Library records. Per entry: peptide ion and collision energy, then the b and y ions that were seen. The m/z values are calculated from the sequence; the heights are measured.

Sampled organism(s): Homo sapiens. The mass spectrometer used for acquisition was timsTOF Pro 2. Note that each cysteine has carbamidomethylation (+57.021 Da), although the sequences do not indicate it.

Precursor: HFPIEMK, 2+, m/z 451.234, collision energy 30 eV
[764.401 100] [y6]
[624.314 23] [b5]
[617.333 44] [y5]
[520.280 71] [y4]
[495.271 90] [b4]
[407.196 38] [y3]
[285.135 94] [b2]

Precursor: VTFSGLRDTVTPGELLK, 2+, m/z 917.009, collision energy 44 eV
[1460.738 67] [b14]
[1177.621 79] [b11]
[1076.573 75] [b10]
[957.562 70] [y9]
[757.445 76] [y7]
[656.398 100] [y6]

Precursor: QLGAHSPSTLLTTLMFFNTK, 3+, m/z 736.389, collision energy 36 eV
[1102.560 72] [y9]
[900.465 52] [y7]
[787.381 23] [y6]
[656.340 67] [y5]
[603.828 70] [b12 2+]
[509.272 74] [y4]
[496.762 100] [b10 2+]
[440.220 12] [b9 2+]

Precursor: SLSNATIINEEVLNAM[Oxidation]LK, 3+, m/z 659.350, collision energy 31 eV
[1176.593 54] [y10]
[914.494 42] [b9]
[800.451 73] [b8]
[687.367 88] [b7]
[531.779 72] [y9 2+]
[473.235 100] [b5]

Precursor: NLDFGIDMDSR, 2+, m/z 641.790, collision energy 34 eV
[1168.530 11] [y10]
[1108.462 31] [b10]
[1055.446 98] [y9]
[940.419 35] [y8]
[793.351 62] [y7]
[736.329 88] [y6]
[623.245 25] [y5]
[547.251 60] [b5]
[508.218 20] [y4]
[490.230 72] [b4]
[343.161 100] [b3]
[262.151 13] [y2]

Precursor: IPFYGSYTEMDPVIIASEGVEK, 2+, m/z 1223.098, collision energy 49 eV
[1141.646 69] [y11]
[945.525 59] [y9]
[929.440 50] [b8]
[832.441 17] [y8]
[719.357 55] [y7]
[648.320 100] [y6]
[561.288 64] [y5]
[521.276 62] [b4]
[432.245 55] [y4]

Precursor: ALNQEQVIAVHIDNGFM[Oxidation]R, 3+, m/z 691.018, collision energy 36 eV
[1175.563 27] [y10]
[943.963 59] [y16 2+]
[868.398 100] [y7]
[822.912 80] [y14 2+]
[755.314 62] [y6]
[694.361 68] [y12 2+]
[644.827 59] [y11 2+]
[588.285 71] [y10 2+]
[556.273 53] [b5]

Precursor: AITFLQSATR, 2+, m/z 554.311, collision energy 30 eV
[923.495 60] [y8]
[822.447 49] [y7]
[675.378 100] [y6]
[562.294 59] [y5]
[546.329 52] [b5]
[434.236 17] [y4]
[433.245 65] [b4]
[347.204 50] [y3]
[286.176 54] [b3]

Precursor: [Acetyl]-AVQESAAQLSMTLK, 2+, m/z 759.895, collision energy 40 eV
[1306.667 76] [y12]
[1178.609 46] [y11]
[1049.566 100] [y10]
[962.534 63] [y9]
[940.473 34] [b9]
[891.497 51] [y8]
[827.389 37] [b8]
[820.460 33] [y7]
[699.331 21] [b7]
[692.401 40] [y6]
[628.294 58] [b6]
[579.317 95] [y5]
[557.257 4] [b5]
[492.285 62] [y4]
[470.225 64] [b4]
[341.182 44] [b3]

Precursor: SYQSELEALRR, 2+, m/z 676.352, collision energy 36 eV
[1177.585 46] [b10]
[1101.601 49] [y9]
[757.468 44] [y6]
[644.384 52] [y5]
[595.236 77] [b5]
[515.341 100] [y4]
[466.193 84] [b4]
[331.220 55] [y2]

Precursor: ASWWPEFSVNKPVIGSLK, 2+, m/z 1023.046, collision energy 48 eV
[1514.858 38] [y14]
[1332.637 49] [b11]
[1288.762 86] [y12]
[1141.694 29] [y11]
[991.431 26] [b8]
[955.594 43] [y9]
[904.399 36] [b7]
[841.551 59] [y8]
[713.456 74] [y7]
[628.288 100] [b5]
[531.235 47] [b4]
[517.334 31] [y5]
[404.250 66] [y4]
[345.156 80] [b3]

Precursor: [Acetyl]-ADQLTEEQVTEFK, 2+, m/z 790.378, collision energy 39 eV
[1223.615 40] [y10]
[1110.531 100] [y9]
[1056.484 90] [b9]
[1009.484 68] [y8]
[880.441 53] [y7]
[751.398 59] [y6]
[700.315 53] [b6]
[623.340 85] [y5]
[571.272 46] [b5]
[524.271 86] [y4]
[470.225 81] [b4]
[423.224 71] [y3]
[357.140 75] [b3]
[294.181 91] [y2]